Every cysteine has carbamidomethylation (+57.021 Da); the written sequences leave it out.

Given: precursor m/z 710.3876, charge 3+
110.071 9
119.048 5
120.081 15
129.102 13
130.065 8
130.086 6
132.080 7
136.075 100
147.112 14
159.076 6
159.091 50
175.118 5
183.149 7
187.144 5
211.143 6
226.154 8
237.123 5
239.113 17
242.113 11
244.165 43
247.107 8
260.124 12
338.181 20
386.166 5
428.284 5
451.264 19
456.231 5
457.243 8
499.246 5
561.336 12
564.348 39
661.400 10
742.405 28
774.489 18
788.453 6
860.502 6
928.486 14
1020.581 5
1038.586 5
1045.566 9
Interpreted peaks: 147.112 y1 | 244.165 y2 | 428.284 y4 | 742.405 y8 | 928.486 y9 | 239.113 b2 | 338.181 b3 | 451.264 b4 | 564.348 b5 | 661.400 b6 | 774.489 b7 | 1038.586 b9 | 129.102 y1-H2O | 130.086 y1-NH3 | 226.154 y2-H2O | 456.231 y9-NH3^2 | 1020.581 b9-H2O | 183.149 internal-LP-CO | 211.143 internal-LP | 110.071 immonium H | 136.075 immonium Y | 159.091 immonium W
Proposed peptides:
* THVLLPLYTYWGAADALPK (prob. 99%)
Elemental formula: C103H153N23O26 | Calculated mass: 2128.1357 Da | Cleavages seen: 12 of 18 | Residues whose order the peaks leave open: T1-H2, Y8-T9, G12-D15, A16-L17

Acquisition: Proteins were proteolysed with trypsin. Instrument used: Q Exactive. Fragment peaks have been charge-reduced to 1+ wherever their charge could be determined.